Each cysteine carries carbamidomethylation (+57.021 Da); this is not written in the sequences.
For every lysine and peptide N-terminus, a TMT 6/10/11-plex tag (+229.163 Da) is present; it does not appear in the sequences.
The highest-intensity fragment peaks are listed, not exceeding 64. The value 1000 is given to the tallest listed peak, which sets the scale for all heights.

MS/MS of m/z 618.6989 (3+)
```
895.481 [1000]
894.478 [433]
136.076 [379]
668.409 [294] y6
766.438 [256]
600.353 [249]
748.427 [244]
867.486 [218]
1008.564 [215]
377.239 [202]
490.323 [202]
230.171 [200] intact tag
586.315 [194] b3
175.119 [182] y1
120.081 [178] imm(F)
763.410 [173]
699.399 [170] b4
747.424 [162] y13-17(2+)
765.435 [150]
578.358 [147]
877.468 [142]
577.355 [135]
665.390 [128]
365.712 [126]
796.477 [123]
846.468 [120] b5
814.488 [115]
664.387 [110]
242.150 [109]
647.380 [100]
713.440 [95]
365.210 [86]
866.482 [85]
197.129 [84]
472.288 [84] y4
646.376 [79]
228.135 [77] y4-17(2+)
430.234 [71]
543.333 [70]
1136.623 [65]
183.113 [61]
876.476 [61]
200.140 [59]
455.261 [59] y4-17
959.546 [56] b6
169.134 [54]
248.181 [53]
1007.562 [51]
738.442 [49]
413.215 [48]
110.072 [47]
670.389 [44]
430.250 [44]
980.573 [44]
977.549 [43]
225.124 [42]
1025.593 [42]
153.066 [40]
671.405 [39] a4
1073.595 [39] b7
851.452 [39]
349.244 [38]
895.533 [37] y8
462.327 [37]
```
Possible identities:
* NNQLFINIPVPTVR (99%)
Mods: only the fixed ones
Mass error: +1.2 ppm
Bond coverage: 8 of 13
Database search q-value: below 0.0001
Species: Synechococcus elongatus
Neutral mass: 1853.075 Da

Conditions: Sample from Synechococcus elongatus PCC 7942 = FACHB-805. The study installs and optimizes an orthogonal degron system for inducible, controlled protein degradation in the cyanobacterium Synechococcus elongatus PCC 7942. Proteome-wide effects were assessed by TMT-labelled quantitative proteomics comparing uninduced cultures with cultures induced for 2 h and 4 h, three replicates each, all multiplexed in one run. The protein sample was treated with trypsin for digestion.